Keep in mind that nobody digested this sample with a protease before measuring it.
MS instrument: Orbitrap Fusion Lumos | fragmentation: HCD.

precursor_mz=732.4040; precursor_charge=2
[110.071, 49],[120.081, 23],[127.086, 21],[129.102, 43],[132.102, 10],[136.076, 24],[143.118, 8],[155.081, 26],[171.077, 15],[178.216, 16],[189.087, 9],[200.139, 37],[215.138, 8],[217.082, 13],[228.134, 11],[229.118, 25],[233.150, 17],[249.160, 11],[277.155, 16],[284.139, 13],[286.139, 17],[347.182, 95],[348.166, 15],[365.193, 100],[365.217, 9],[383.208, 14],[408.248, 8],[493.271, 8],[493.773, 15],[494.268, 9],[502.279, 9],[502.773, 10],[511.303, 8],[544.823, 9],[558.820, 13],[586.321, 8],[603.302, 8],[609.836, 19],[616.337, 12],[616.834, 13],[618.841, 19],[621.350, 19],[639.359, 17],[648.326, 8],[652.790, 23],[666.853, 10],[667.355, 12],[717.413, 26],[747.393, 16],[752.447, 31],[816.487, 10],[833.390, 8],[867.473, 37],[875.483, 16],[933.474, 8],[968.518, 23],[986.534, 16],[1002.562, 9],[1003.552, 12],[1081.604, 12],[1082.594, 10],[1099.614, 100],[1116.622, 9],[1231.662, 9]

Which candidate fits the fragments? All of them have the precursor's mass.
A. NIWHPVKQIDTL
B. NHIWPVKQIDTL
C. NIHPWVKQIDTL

Candidate C.

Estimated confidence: 0.99
Annotation: H immonium at 110.071, y1 at 132.102, internal DT-CO at 189.087, a2 at 200.139, y2-H2O at 215.138, internal DT at 217.082, b2 at 228.134, internal ID at 229.118, y2 at 233.150, internal PW at 284.139, b3-H2O at 347.182, b3-NH3 at 348.166, b3 at 365.193, internal PWV at 383.208, b8-H2O++ at 493.271, b8++ at 502.279, internal PWVK at 511.303, b9++ at 558.820, y10-H2O++ at 609.836, b10++ at 616.337, b10++ 13C at 616.834, y10++ at 618.841, internal PWVKQ at 639.359, b5 at 648.326, b11++ at 666.853, b11++ 13C at 667.355, y6 at 717.413, b6 at 747.393, internal PWVKQI at 752.447, y7 at 816.487, b7 at 875.483, y8 at 1002.562, b8 at 1003.552, y9-H2O at 1081.604, y9-NH3 at 1082.594, y9 at 1099.614, b9 at 1116.622, b10 at 1231.662